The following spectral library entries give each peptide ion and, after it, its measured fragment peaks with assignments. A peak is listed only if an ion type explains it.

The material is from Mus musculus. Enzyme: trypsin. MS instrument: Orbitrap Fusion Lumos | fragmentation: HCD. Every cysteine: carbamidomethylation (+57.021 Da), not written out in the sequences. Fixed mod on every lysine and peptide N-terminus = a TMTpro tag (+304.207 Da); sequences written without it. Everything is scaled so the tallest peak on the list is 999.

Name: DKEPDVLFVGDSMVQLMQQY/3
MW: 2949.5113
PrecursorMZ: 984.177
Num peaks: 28
120.0807 247 F immonium
136.0756 108 Y immonium
182.0809 108 y1
228.1344 79 int(VQ)
242.1498 110 int(QL)
257.1243 92 int(QQ)
260.1053 99 int(MQ)
292.1287 297 y2-18
293.1130 242 y2-17
310.1385 67 y2
373.1913 59 int(QLM)
420.1875 130 y3-18
420.2407 140 b1
491.2963 103 b3^2
597.3357 590 b5^2
646.8702 539 b6^2
703.4120 999 b7^2
776.9461 860 b8^2
826.4801 687 b9^2
854.9877 73 b10^2
912.5038 340 b11^2
947.0145 214 b12-18^2
956.0206 264 b12^2
981.5834 142 b3
1021.5417 142 b13^2
1193.6655 201 b5
1405.8173 71 b7
1823.9978 72 b11
Match confidence: 99%

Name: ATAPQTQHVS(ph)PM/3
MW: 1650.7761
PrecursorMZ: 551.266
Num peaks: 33
110.0713 82 H immonium
198.1235 40 int(PQ-28)
226.1184 183 int(PQ)
237.1344 67 int(HV)
247.1109 245 y2
305.2142 77 tag ion
309.1554 22 int(PQT-18)
316.1324 62 y3-98
327.1663 29 int(PQT)
348.2564 53 a1
367.1722 83 int(TQH)
376.2514 243 b1
415.2005 101 y4-98
449.3039 49 a2
455.2239 22 int(PQTQ)
459.2883 269 b2-18
466.2404 20 int(TQHV)
477.2989 616 b2
503.7420 100 y9-98^2
520.3411 193 a3
530.3254 162 b3-18
548.3358 999 b3
570.3099 43 b8^2
592.2836 61 int(PQTQH)
650.2361 20 y5
654.3542 228 b10-98^2
680.3172 20 y6-98
743.3488 19 b11-17^2
773.4464 53 b5
781.3649 156 y7-98
909.4231 36 y8-98
1002.5514 60 b7
1006.4763 49 y9-98
Match confidence: 99%